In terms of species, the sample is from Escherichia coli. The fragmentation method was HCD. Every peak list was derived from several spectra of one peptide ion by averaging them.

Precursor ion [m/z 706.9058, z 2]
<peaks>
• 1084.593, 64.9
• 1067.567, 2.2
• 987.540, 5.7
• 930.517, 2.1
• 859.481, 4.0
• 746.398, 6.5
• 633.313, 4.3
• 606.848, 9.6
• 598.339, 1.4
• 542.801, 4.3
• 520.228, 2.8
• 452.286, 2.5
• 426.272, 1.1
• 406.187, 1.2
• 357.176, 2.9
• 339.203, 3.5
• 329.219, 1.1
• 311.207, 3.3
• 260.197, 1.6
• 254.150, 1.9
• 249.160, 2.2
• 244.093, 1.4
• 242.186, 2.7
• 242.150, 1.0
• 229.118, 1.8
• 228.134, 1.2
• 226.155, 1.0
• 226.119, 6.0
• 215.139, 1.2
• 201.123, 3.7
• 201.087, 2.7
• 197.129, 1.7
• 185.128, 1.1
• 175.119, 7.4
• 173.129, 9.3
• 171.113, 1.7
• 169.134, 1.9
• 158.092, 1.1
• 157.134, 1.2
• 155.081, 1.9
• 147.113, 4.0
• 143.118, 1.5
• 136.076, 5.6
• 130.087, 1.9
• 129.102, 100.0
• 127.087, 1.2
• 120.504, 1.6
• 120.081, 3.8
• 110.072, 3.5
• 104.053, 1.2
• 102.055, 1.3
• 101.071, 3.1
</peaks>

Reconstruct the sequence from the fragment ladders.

Taking the precursor at m/z 706.9058 with its charge of 2+, we get a neutral mass of 1411.797 Da.

y ladder, starting at 19.018 for water plus a proton, read from the C-terminus:
y1 175.119: +156.101 = R
y3 406.187: +231.068 = a gap that could be C + Q
y4 520.228: +114.041 = N
y5 633.313: +113.085 = L/I
y6 746.398: +113.085 = L/I
y7 859.481: +113.083 = L/I
y8 930.517: +71.036 = A
y9 987.540: +57.023 = G
y10 1084.593: +97.053 = P
Delta mass, final y ion to intact peptide (MH+): 328.21 = residues not identified by this step

The b series is read from the N-terminus and starts from a proton (1.007):
b2 201.123: +200.116 = a gap that could be L/I + S, or T + V
b3 329.219: +128.096 = K
b4 426.272: +97.053 = P

Combined: (200.116 Da)KPGALLLN(231.068 Da)R. These steps give only the mass of each gap. Any L could be I.

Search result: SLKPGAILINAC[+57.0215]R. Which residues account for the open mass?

- SL: calculated 200.116, observed 200.116
- AC[+57.0215]: calculated 231.068, observed 231.068
Total: 1411.797 Da calculated, 1411.797 Da from the precursor.

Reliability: secure, 99%
Labelled peaks: 1084.593 = y10, 606.848 = y11^2, 173.129 = a2, 175.119 = y1, 746.398 = y6, 226.119 = int PGA, 987.540 = y9, 542.801 = y10^2, 633.313 = y5, 859.481 = y7, 201.123 = b2, 339.203 = int PGAI, 311.207 = b3-18, 520.228 = y4, 242.186 = int LK, 452.286 = int PGAIL, 1067.567 = y10-17, 930.517 = y8, 155.081 = int PG, 598.339 = y11-17^2, 228.134 = int IN, 406.187 = y3, 127.087 = int PG-28, 157.134 = int AI-28, 158.092 = y1-17, 185.128 = int AI, 426.272 = b4, 329.219 = b3, 242.150 = int GAI, 226.155 = int KP